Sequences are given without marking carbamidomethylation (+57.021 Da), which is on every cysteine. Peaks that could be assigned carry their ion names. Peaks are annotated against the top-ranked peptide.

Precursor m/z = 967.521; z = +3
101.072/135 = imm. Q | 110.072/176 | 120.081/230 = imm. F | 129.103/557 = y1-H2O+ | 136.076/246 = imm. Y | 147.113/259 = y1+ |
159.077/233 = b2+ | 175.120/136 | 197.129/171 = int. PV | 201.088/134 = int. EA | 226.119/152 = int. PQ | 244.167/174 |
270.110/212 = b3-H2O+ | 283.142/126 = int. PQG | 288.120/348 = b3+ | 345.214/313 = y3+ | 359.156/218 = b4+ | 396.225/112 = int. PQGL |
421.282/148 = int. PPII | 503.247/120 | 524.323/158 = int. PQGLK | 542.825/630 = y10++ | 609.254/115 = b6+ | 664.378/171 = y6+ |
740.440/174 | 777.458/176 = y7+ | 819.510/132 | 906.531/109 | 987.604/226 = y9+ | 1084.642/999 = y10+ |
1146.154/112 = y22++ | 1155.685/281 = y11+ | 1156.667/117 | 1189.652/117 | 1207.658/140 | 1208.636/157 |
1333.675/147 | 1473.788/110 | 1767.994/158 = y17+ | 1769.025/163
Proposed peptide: ASEAYSPQGLKPVVSTEAPPIIFATPTK with an M+1 precursor (90%)
PTMs: none
Elemental formula: C133H211N31O41
Theoretical neutral mass: 2898.5379 Da
Cleavages seen: 12 of 27
From protein: Cytochrome c oxidase subunit 7A2-like, mitochondrial (COX7A2L, O14548)
Organism: Homo sapiens
Stretches of unproven order: A1-S2, Y5-S6, P7-K11, P12-E17, P20-I21, F23-T25, P26-T27

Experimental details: Sample origin: Homo sapiens. Experimental condition: material: liver tissue; method: LC-MS/MS, Q Exactive HF. How were the ions fragmented? By HCD.